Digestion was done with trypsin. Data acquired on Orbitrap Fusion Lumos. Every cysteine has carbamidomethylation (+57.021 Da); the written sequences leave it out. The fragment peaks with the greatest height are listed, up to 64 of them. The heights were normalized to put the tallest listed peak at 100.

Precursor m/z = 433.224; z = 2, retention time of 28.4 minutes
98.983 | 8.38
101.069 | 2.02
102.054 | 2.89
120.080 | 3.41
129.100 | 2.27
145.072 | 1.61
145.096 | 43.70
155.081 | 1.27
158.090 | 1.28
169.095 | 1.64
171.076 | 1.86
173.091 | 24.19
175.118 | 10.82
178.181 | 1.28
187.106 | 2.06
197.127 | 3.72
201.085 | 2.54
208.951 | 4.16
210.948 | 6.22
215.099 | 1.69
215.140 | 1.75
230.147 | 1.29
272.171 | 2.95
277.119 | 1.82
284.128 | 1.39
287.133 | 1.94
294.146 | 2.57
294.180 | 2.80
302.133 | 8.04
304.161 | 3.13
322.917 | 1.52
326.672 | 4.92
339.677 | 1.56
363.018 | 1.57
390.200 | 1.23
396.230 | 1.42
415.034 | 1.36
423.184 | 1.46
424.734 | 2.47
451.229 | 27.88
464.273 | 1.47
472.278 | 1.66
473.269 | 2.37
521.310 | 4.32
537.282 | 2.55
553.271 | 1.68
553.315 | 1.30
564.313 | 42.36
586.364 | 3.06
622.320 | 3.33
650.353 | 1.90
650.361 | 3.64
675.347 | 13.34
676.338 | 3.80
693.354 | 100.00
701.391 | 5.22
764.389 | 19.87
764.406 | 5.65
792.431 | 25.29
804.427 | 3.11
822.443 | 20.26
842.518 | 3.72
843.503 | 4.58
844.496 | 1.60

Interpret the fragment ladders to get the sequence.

The precursor ion at m/z 433.224 carries charge 2+, so its neutral mass is 864.433 Da.

In the y series, reading runs from the C-terminus and begins at water plus a proton (19.018):
y1 175.118: +156.100 = R
y2 304.161: +129.043 = E
y3 451.229: +147.068 = F
y4 564.313: +113.084 = L/I
y5 693.354: +129.041 = E
y6 764.389: +71.035 = A
Last y ion to MH+: 101.05 = T

Series: b; read from: N-terminus; start: a proton (1.007):
b2 173.091: +172.084 = a gap (could be A + T, in either order)
b3 302.133: +129.042 = E

Matched peptide: TAEIFER. Calculated mass: 864.434 Da. The ladders do not distinguish L from I.

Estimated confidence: 99%
Ions assigned: 102.054 [E immonium]; 120.080 [F immonium]; 145.096 [a(2)]; 155.081 [b(2)-18]; 158.090 [y(1)-17]; 173.091 [b(2)]; 175.118 [y(1)]; 201.085 [int AE]; 277.119 [int FE]; 287.133 [y(2)-17]; 302.133 [b(3)]; 304.161 [y(2)]; 390.200 [int EIF]; 451.229 [y(3)]; 564.313 [y(4)]; 675.347 [y(5)-18]; 693.354 [y(5)]; 764.389 [y(6)]